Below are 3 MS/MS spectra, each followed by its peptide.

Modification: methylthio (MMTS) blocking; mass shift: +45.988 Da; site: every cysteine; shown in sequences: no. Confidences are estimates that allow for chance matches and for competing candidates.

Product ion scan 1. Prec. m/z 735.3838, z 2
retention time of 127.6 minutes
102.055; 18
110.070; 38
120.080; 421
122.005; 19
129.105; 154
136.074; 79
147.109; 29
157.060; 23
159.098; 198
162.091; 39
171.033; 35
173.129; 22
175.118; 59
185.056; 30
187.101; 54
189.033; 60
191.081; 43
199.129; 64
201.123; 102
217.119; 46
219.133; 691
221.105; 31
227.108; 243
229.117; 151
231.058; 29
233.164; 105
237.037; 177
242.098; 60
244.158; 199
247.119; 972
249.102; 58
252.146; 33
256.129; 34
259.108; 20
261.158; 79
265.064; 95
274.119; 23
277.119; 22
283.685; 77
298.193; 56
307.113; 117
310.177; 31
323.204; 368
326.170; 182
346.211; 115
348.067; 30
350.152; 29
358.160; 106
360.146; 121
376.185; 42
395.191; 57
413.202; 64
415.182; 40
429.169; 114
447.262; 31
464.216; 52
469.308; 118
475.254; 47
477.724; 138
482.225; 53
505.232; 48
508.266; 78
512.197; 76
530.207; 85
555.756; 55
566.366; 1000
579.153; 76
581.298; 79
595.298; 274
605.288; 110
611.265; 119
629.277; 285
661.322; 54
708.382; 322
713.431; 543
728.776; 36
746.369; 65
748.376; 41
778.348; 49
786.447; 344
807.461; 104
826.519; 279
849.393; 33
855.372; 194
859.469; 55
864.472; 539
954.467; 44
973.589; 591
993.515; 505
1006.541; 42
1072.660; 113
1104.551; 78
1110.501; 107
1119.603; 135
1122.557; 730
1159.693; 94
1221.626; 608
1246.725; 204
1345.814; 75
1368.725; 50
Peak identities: 175.118 [y(1) +R], 508.266 [y(3) +FW], 595.298 [y(4) +S], 708.382 [y(5) +L], 864.472 [y(7) +GV], 993.515 [y(8) +E], 1122.557 [y(9) +E], 1221.626 [y(10) +V], 346.211 [b(3) +VFV], 475.254 [b(4) +E], 661.322 [b(6) +EG], 1104.551 [y(9)-H2O], 447.262 [a(4)], 358.160 [int. VEE], 376.185 [int. FVE], 415.182 [int. VEEG], 505.232 [int. FVEE], 102.055 [Imm-E], 120.080 [Imm-F]
Putative IDs:
  VFVEEGVLSFWR with an M+2 precursor	probable, 90%

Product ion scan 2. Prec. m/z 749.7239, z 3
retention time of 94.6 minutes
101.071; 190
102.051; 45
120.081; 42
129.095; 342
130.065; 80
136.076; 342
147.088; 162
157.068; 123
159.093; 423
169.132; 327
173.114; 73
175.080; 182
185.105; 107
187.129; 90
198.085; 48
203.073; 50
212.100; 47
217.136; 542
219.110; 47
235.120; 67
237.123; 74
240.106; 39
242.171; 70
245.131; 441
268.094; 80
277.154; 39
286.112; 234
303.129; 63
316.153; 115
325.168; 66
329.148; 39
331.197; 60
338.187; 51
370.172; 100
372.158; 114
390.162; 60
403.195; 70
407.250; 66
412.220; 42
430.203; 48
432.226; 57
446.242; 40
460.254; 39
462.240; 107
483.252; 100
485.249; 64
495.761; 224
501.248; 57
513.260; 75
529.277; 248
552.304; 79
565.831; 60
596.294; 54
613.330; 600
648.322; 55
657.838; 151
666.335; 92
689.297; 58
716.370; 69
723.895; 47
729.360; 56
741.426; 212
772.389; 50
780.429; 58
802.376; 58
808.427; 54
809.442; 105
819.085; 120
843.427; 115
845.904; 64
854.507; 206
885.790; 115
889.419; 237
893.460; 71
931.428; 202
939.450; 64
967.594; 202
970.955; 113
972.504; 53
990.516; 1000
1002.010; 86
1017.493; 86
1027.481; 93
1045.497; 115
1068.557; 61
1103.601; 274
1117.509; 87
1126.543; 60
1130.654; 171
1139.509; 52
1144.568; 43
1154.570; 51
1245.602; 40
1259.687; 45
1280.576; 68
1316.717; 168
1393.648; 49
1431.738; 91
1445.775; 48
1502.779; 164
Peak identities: 432.226 [y(3) +HLY], 529.277 [y(4) +P], 666.335 [y(5) +H], 893.460 [y(7) +NI], 990.516 [y(8) +P], 495.761 [y(8)++], 1103.601 [y(9) +L], 552.304 [y(9)++], 1259.687 [y(11) +GV], 1316.717 [y(12) +G], 1431.738 [y(13) +D], 716.370 [y(13)++], 1502.779 [y(14) +A], 808.427 [y(15)++ +I], 1002.010 [y(19)++], 245.131 [b(2) +LM], 1045.497 [b(11)], 1144.568 [b(12) +V], 277.154 [y(2)-H2O], 1027.481 [b(11)-H2O], 217.136 [a(2)], 329.148 [int. DGGV], 136.076 [Imm-Y]
Putative IDs:
  LMANTTIADGGVLPNIHPHLY	confident, 99%

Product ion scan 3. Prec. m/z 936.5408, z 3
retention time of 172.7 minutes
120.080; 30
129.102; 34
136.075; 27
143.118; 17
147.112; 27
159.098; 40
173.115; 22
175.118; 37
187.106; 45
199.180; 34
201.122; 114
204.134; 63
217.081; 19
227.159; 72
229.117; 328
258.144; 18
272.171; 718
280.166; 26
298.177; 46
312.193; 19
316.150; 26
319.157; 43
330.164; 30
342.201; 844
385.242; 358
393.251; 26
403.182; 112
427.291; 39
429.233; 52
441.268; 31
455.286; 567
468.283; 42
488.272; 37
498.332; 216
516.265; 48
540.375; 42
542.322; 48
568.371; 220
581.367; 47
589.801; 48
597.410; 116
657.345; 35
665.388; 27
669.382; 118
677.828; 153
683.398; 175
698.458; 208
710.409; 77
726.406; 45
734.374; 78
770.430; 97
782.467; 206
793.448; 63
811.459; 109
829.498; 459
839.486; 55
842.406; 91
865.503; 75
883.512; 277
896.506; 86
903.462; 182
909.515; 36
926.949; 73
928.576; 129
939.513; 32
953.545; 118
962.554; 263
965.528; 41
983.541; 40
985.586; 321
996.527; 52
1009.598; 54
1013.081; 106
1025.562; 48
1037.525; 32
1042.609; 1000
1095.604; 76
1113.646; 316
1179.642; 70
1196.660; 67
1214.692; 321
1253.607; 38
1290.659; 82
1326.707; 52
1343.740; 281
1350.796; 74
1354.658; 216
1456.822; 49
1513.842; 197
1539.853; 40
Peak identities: 175.118 [y(1) +R], 272.171 [y(2) +P], 597.410 [y(5) +VLI], 698.458 [y(6) +T], 829.498 [y(7) +M], 928.576 [y(8) +V], 985.586 [y(9) +G], 1042.609 [y(10) +G], 1113.646 [y(11) +A], 1214.692 [y(12) +T], 1343.740 [y(13) +E], 1456.822 [y(14) +I], 1513.842 [y(15) +G], 962.554 [y(19)++], 1013.081 [y(20)++ +T], 229.117 [b(2) +DL], 342.201 [b(3) +L], 455.286 [b(4) +L], 568.371 [b(5) +L], 683.398 [b(6) +D], 782.467 [b(7) +V], 883.512 [b(8) +T], 1350.796 [b(13)], 1326.707 [y(13)-NH3], 953.545 [y(19)-H2O++], 665.388 [b(6)-H2O], 865.503 [b(8)-H2O], 201.122 [a(2)], 427.291 [a(4)], 540.375 [a(5)], 258.144 [int. SLG], 280.166 [int. VTP-H2O], 298.177 [int. VTP], 312.193 [int. TPL], 316.150 [int. DVT], 429.233 [int. LDVT], 441.268 [int. LLDV], 468.283 [int. PLSLG], 581.367 [int. PLSLGI]
Putative IDs:
  DLLLLDVTPLSLGIETAGGVMTVLIPR with an M+1 precursor	confident, 99%

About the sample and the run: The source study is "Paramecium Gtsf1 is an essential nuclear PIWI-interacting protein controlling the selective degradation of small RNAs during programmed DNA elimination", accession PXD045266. The sample derives from Paramecium triaurelia. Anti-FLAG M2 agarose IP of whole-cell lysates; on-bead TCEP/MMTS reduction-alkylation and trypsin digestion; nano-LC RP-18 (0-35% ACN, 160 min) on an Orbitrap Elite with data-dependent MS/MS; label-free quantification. The protease used was trypsin. For these measurements the instrument was LTQ Orbitrap Elite.